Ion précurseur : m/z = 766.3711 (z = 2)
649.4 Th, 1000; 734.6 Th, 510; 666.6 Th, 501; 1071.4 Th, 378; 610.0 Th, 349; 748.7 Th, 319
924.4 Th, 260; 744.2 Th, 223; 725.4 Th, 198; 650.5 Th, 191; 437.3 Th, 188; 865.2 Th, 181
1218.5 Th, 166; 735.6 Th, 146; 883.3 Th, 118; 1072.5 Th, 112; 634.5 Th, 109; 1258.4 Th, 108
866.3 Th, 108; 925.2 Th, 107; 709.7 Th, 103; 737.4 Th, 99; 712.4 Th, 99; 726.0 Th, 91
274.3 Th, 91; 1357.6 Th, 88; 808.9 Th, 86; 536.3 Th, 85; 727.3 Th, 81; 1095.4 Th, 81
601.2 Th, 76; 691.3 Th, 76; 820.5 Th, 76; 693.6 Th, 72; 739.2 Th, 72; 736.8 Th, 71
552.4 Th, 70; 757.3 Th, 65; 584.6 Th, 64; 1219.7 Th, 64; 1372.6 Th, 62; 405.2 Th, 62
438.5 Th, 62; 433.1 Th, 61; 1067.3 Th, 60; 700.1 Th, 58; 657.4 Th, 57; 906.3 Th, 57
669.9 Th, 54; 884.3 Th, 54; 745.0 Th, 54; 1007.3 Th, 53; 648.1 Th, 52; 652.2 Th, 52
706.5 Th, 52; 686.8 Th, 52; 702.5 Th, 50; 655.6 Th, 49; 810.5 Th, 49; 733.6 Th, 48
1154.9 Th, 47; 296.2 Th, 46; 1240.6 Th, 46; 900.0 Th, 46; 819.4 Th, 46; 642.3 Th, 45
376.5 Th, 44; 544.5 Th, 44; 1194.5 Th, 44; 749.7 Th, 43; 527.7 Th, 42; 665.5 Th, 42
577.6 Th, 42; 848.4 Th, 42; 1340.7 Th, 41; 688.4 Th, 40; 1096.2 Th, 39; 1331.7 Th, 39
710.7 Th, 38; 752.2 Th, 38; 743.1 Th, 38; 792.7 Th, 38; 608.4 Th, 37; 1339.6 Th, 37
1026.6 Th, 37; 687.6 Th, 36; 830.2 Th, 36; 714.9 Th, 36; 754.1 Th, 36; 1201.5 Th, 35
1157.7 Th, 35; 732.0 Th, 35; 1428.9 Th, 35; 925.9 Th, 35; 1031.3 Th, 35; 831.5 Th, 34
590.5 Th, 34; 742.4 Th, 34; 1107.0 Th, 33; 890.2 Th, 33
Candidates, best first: {"LSLFM(+15.99)M(+15.99)QPDYVR": 0.99}
Chemical formula: C68H106N16O20S2; Explained intensity: 50%; Cleavages seen: 10 of 11
Explained peaks: y5 649.4, y10²⁺ 666.6, y8 1071.4, y9²⁺ 610.0, y7 924.4, y5 isotope 650.5, y3 437.3, b7-H2O 865.2, y9 1218.5, b7 883.3, y8 isotope 1072.5, b10 1258.4, y7 isotope 925.2, y11²⁺ 709.7, b6-H2O 737.4, y2 274.3, b11 1357.6, y8²⁺ 536.3, a6 727.3, b9 1095.4, y4 552.4, b7 isotope 884.3, b3-H2O 296.2, b10-H2O 1240.6, b11-NH3 1340.7, b9 isotope 1096.2, y10 1331.7, b5 608.4, b11-H2O 1339.6, y9-NH3 1201.5

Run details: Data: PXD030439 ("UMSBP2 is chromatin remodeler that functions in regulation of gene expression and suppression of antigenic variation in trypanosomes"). The specimen is from Trypanosoma brucei. The protein sample was treated with trypsin for digestion. Note that the data were acquired on LTQ Orbitrap with CID fragmentation. MS2 resolution: low (0.5 m/z tolerance).